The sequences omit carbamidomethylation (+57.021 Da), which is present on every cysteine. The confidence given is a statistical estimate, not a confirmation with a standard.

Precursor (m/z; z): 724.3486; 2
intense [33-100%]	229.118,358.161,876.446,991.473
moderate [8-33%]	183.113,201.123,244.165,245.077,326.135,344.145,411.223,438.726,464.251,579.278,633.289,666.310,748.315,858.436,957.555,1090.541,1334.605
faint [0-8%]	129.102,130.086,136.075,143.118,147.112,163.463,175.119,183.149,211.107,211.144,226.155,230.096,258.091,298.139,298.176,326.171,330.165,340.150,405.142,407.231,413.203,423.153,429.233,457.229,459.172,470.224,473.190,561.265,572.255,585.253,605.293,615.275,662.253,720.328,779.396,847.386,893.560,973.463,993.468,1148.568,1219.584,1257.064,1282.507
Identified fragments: y1 at 147.112, y2 at 244.165, y3 at 407.231, y4 at 464.251, y5 at 579.278, y6 at 666.310, y7 at 779.396, y8 at 876.446, y8(2+) at 438.726, y9 at 991.473, y10 at 1090.541, y11 at 1219.584, y12 at 1334.605, b2 at 229.118, b3 at 358.161, b4 at 457.229, b5 at 572.255, y1-H2O at 129.102, y1-NH3 at 130.086, y2-H2O at 226.155, y8-H2O at 858.436, y9-H2O at 973.463, b2-H2O at 211.107, b3-H2O at 340.150, a2 at 201.123, a3 at 330.165, a4 at 429.233, internal PL-CO at 183.149, internal PL at 211.144, internal DE at 245.077, internal PLS at 298.176, internal DEV-H2O at 326.135, internal DPL at 326.171, internal DEV at 344.145, internal DPLS at 413.203, internal SN(deam)GY at 423.153, internal DEVD at 459.172, internal PLSN(deam)G at 470.224, internal PLSN(deam)GY at 633.289, imm(Y) at 136.075
Proposed peptide: IDEVDPLSN(deam)GYPK
ID confidence: 0.99
Modified residues: deamidation on N9; Elemental formula: C64H98N14O24; Error: -3.6 ppm; Share of listed intensity explained: 83%; Source protein: Hypothetical lipoprotein (Fjoh_1211, A5FKM2); Position in protein: 339-351; Species: Flavobacterium johnsoniae; Residues whose order the peaks leave open: none

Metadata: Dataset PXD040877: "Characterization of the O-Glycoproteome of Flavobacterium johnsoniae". Organism(s): Flavobacterium johnsoniae UW101. Protein cleavage by trypsin. Acquired on Orbitrap Fusion Lumos.